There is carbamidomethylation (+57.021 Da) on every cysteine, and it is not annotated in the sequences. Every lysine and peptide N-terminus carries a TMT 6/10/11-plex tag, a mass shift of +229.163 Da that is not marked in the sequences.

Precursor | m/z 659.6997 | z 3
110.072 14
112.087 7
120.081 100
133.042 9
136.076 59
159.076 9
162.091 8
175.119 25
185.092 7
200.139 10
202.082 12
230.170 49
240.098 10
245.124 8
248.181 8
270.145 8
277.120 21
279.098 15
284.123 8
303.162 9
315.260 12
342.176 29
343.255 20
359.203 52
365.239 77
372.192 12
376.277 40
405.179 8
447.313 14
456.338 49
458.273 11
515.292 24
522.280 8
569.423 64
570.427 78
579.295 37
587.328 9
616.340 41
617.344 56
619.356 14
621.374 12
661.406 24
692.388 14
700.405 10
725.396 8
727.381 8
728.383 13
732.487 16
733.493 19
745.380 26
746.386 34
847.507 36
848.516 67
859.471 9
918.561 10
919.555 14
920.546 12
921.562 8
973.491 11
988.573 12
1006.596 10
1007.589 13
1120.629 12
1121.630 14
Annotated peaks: [(175.119, "y1"), (359.203, "y3"), (458.273, "y4"), (515.292, "y5"), (616.340, "y6"), (745.380, "y7"), (343.255, "b1"), (456.338, "b2"), (569.423, "b3"), (732.487, "b4"), (847.507, "b5"), (918.561, "b6"), (245.124, "y2-NH3"), (342.176, "y3-NH3"), (727.381, "y7-H2O"), (315.260, "a1"), (112.087, "R-NH3 immonium"), (136.076, "Y immonium"), (230.170, "tag ion")]
Best match: LLIYDASNLETGVPSR [99%]
Modifications: only the fixed ones | Molecular formula: C85[13C]4H146N21[15N]O28 | Calculated monoisotopic mass: 1976.0781 Da | Intensity explained: 37% | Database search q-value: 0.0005 | Order not fixed by the main ion series: S7-L9, P14-S15

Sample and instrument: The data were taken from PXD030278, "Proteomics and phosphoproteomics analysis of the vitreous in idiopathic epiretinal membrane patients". The sample was taken from Homo sapiens. Sample details: material: vitreous humor. Digestion of the proteins employed trypsin. Acquisition details: instrument Orbitrap Exploris 480, fragmentation HCD.